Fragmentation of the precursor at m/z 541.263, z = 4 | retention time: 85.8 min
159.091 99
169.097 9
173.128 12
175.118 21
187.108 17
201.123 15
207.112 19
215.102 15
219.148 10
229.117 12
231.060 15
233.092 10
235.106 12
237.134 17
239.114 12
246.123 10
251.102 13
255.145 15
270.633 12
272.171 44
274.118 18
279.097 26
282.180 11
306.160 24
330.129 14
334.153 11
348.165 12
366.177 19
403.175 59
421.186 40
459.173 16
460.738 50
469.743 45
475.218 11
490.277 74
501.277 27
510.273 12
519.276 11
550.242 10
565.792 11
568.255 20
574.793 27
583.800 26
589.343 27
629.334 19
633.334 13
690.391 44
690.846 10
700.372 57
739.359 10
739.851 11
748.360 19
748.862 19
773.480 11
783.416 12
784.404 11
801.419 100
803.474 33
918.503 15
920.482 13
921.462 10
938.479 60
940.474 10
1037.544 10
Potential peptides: {"FSWFVDDVEVHTAQTQPR": 0.99}
Modifications: none; Cleavage: one end was not made by the enzyme; Order not shown by the fragments: F1-S2, T15-Q16
Annotation: 159.091 = immonium W | 175.118 = y1 | 187.108 = int. VD-CO | 201.123 = int. VE-CO | 207.112 = a2 | 215.102 = int. VD | 229.117 = int. VE | 231.060 = int. DD | 235.106 = b2 | 237.134 = int. VH | 239.114 = int. HT | 246.123 = int. SW-CO | 255.145 = y2-NH3 | 272.171 = y2 | 274.118 = int. SW | 306.160 = int. WF-CO | 330.129 = int. VDD | 334.153 = int. WF | 348.165 = int. EVH-H2O | 366.177 = int. EVH | 403.175 = b3-H2O | 421.186 = b3 | 459.173 = int. DDVE | 460.738 = y8-H2O^2 | 469.743 = y8^2 | 501.277 = y4 | 510.273 = y9-H2O^2 | 519.276 = y9^2 | 550.242 = b4-H2O | 568.255 = b4 | 574.793 = y10-H2O^2 | 583.800 = y10^2 | 629.334 = y5 | 633.334 = y11^2 | 690.846 = y12^2 | 700.372 = y6 | 739.359 = y13-H2O^2 | 739.851 = y13-NH3^2 | 748.360 = y13^2 | 748.862 = y13^2+i | 783.416 = y7-H2O | 801.419 = y7 | 938.479 = y8 | 1037.544 = y9

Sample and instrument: Sample source (organism): Rattus norvegicus. Sample conditions: material: beta cell line (insulinoma cells); extract: anti-FLAG co-immunoprecipitate, on-bead tryptic digest. Protease used: trypsin. Acquisition: HCD on Q Exactive.